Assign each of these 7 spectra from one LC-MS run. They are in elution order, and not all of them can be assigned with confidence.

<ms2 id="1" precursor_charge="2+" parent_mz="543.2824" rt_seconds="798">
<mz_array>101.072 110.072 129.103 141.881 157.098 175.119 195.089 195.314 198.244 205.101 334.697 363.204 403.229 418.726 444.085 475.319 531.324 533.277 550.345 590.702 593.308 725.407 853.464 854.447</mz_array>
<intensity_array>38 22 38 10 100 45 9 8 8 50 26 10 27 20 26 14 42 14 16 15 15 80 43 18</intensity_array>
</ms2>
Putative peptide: TMQGHKVER (confident)
Formula: C44H76N16O14S
Matched intensity: 59%
Order not fixed by the main ion series: T1-M2, V7-E8
Annotated peaks: {"Imm-Q": 101.072, "Imm-H": 110.072, "y1": 175.119, "int. GH": 195.089, "a2": 205.101, "y5^2+": 334.697, "y6^2+": 363.204, "y3": 403.229, "y7-17^2+": 418.726, "y4": 531.324, "y6": 725.407, "y7": 853.464}

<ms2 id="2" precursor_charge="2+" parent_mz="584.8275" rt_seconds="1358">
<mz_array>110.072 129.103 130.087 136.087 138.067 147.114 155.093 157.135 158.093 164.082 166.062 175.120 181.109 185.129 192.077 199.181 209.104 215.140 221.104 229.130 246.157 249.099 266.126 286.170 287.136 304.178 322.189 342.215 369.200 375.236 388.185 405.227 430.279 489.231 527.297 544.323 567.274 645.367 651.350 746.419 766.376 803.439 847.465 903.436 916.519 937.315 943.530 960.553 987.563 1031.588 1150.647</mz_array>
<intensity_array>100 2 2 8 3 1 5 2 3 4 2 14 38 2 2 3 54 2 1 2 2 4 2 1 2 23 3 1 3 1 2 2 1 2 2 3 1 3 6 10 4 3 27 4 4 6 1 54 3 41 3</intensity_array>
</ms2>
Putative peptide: HALTTTNAIAR (confident)
Formula: C49H85N17O16
Matched intensity: 83%
Order not fixed by the main ion series: A8-I9
Annotated peaks: {"Imm-H": 110.072, "int. AL-28": 157.135, "y1-17": 158.093, "y1": 175.120, "a2": 181.109, "int. AL": 185.129, "b2": 209.104, "int. LT": 215.140, "y2-17": 229.130, "y2": 246.157, "int. TNA": 287.136, "b3-18": 304.178, "b3": 322.189, "y3-17": 342.215, "int. TTNA": 388.185, "b4-18": 405.227, "y4": 430.279, "y5-17": 527.297, "y5": 544.323, "y6": 645.367, "y7": 746.419, "y8": 847.465, "y9-17": 943.530, "y9": 960.553, "y10": 1031.588}
Probable co-eluting peptide: HQHDFEISR (2+, m/z 584.78): b2 266.126, y3 375.236, y5 651.350, y6 766.376, y7 903.436

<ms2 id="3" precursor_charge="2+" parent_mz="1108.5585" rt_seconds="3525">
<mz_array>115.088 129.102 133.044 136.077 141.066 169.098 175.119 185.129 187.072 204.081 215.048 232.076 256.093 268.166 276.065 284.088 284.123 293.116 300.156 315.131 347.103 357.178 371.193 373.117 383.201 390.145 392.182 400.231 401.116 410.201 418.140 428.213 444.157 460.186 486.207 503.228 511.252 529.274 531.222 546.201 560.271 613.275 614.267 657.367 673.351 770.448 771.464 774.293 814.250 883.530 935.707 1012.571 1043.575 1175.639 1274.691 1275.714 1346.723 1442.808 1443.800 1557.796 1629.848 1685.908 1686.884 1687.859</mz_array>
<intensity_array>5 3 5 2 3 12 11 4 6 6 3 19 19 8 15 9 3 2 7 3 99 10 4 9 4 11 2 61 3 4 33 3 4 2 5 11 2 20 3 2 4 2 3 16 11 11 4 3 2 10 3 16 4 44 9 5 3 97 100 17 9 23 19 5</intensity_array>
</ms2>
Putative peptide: AC[Carbamidomethyl]DALGADPAVYELLKEPQR (confident)
Formula: C96H154N26O32S
Matched intensity: 84%
Order not fixed by the main ion series: A1-C2, G6-A7, P9-A10, P18-Q19
Annotated peaks: {"Imm-C(cam)": 133.044, "Imm-Y": 136.077, "int. PA": 169.098, "y1": 175.119, "int. AL": 185.129, "int. DA": 187.072, "a2": 204.081, "b2": 232.076, "int. PAV": 268.166, "int. C[Carbamidomethyl]D": 276.065, "int. ADP": 284.123, "int. DAL": 300.156, "b3": 347.103, "int. DALG": 357.178, "y3-17": 383.201, "a4": 390.145, "int. VYE": 392.182, "y3": 400.231, "b4": 418.140, "int. C[Carbamidomethyl]DAL": 460.186, "a5": 503.228, "y4-18": 511.252, "y4": 529.274, "b5": 531.222, "int. PAVYE": 560.271, "y5": 657.367, "int. PAVYEL": 673.351, "y6": 770.448, "b8": 774.293, "y7": 883.530, "y8": 1012.571, "y9": 1175.639, "y10": 1274.691, "y12": 1442.808, "y12 isotope": 1443.800, "y13": 1557.796, "y15": 1685.908, "b16": 1687.859}

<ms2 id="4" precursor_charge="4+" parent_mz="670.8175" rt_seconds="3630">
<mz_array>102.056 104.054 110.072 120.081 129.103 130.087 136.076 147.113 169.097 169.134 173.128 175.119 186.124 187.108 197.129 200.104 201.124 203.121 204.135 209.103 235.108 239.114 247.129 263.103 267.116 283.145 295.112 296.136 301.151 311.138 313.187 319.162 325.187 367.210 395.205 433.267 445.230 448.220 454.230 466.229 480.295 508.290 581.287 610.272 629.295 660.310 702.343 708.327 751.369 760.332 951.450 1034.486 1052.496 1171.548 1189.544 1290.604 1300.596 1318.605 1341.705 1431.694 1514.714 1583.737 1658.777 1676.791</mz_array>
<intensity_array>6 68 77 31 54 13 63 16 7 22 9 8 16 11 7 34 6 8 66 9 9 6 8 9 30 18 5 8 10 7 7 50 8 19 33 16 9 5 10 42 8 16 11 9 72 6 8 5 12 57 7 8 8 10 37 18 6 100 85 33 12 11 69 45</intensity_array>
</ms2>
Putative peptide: VSAHINEAETHELTSGMLMYFDGK (confident)
Formula: C116H178N30O39S2
Matched intensity: 78%
Order not fixed by the main ion series: V1-S2, A3-H4, N6-E7, A8-E9, H11-E12, T14-G16, M17-L18
Annotated peaks: {"Imm-E": 102.056, "Imm-M": 104.054, "Imm-H": 110.072, "Imm-F": 120.081, "y1-18": 129.103, "y1-17": 130.087, "Imm-Y": 136.076, "y1": 147.113, "b2-18": 169.097, "y2-18": 186.124, "b2": 187.108, "y2": 204.135, "int. AH": 209.103, "int. FD-28": 235.108, "int. TH": 239.114, "int. FD": 263.103, "int. MY-28": 267.116, "int. YF-28": 283.145, "int. MY": 295.112, "int. SAH": 296.136, "y3-18": 301.151, "int. YF": 311.138, "y3": 319.162, "a4": 367.210, "b4": 395.205, "y4-18": 448.220, "y4": 466.229, "a5": 480.295, "b5": 508.290, "y5": 629.295, "b7": 751.369, "y6": 760.332, "b9": 951.450, "b10-18": 1034.486, "b10": 1052.496, "b11-18": 1171.548, "a12": 1290.604, "b12-18": 1300.596, "b12": 1318.605, "b13": 1431.694, "b14-18": 1514.714, "b16-18": 1658.777, "b16": 1676.791}

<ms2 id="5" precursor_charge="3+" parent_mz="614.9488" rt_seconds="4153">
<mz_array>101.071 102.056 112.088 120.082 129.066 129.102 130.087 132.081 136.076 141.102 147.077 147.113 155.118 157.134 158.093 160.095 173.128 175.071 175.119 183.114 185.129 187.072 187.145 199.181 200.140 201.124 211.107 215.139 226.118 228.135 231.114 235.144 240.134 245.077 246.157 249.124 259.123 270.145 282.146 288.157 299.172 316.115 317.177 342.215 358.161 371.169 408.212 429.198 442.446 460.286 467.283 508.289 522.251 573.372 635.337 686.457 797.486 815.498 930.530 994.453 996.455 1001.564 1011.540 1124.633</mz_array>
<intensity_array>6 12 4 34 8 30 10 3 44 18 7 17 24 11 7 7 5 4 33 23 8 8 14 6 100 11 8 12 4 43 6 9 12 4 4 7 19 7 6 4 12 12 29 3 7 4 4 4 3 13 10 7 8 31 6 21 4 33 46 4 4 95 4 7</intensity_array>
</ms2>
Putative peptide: DLGMMAM[Oxidation]SYGYVYVAR (doubtful); or DLGMM[Oxidation]AMSYGYVYVAR (doubtful); or DLGM[Oxidation]MAMSYGYVYVAR (doubtful)
The fragments leave the site open.
Annotated peaks for the leading candidate: {"Imm-R-17": 112.088, "Imm-Y": 136.076, "y1-17": 158.093, "y1": 175.119, "a2": 201.124, "b2-18": 211.107, "y2": 246.157, "y4": 508.289}
Probable co-eluting peptide: NLADEIITLAR (2+, m/z 614.85): b2 228.135, b3 299.172, y4 460.286, y5 573.372, y6 686.457, y7 815.498, y8 930.530, y9 1001.564

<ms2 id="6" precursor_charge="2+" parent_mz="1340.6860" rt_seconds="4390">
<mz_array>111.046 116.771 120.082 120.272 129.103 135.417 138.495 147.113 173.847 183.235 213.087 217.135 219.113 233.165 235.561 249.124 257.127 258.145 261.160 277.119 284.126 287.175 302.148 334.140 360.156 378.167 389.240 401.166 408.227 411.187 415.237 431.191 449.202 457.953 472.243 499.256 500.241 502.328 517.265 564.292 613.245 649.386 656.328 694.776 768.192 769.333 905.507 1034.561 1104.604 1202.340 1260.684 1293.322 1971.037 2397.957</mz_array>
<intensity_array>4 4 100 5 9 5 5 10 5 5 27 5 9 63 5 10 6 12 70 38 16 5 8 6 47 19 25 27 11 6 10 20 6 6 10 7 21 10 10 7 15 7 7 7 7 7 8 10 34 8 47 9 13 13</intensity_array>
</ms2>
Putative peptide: FIFETAPDPTSDVGVAGAQQFILEK (fairly confident)
Formula: C123H186N28O39
Matched intensity: 72%
Order not fixed by the main ion series: F1-I2, E4-V13, G14-V15, A16-A18, L23-E24
Annotated peaks: {"Imm-F": 120.082, "y1-18": 129.103, "y1": 147.113, "int. PD": 213.087, "a2": 233.165, "int. FE-28": 249.124, "int. QQ": 257.127, "y2-18": 258.145, "b2": 261.160, "int. FE": 277.119, "int. APD": 284.126, "int. FET-18": 360.156, "int. FET": 378.167, "y3": 389.240, "int. DPTS": 401.166, "b3": 408.227, "int. PDPT": 411.187, "int. FETA": 449.202, "y4": 502.328, "int. PDPTSD": 613.245, "y5": 649.386, "y7": 905.507, "y10": 1104.604, "y12": 1260.684}

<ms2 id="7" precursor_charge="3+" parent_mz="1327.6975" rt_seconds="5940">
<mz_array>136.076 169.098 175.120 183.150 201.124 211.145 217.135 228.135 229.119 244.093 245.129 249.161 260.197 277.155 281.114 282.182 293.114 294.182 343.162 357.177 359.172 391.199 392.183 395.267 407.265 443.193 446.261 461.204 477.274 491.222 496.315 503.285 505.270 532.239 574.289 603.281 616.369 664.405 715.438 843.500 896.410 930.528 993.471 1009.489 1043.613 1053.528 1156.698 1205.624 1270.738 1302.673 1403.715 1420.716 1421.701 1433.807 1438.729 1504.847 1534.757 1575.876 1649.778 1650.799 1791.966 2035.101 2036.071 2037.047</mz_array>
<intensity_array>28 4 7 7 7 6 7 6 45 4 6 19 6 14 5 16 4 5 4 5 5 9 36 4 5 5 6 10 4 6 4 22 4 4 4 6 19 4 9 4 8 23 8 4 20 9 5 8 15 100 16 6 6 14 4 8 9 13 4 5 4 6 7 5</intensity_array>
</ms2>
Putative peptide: LYYTALDNVGNLTPIALTSVIVDMTPPVIYLENSDR (fairly confident)
Formula: C180H286N42O57S
Matched intensity: 43%
Order not fixed by the main ion series: L1-Y2, Y3-V9, G10-T13, P14-V22, P27-V28, Y30-E32, N33-D35
Annotated peaks: {"Imm-Y": 136.076, "y1": 175.120, "a2": 249.161, "b2": 277.155, "int. PIA": 282.182, "int. PPV": 294.182, "int. LDN": 343.162, "int. LEN": 357.177, "y3-18": 359.172, "int. PIAL": 395.267, "int. PPVI": 407.265, "y4": 491.222, "int. PIALT": 496.315, "y7": 896.410, "y8": 1009.489, "b9": 1053.528, "y10": 1205.624, "y11": 1302.673, "y12": 1403.715, "b13-18": 1420.716, "b13-17": 1421.701, "b13": 1438.729, "y13": 1534.757, "y14": 1649.778}

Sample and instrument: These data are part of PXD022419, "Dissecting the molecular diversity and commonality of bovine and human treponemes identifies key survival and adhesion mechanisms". Sample conditions: material: cell pellet. Enzyme used for proteolysis: trypsin. Instrument = Q Exactive.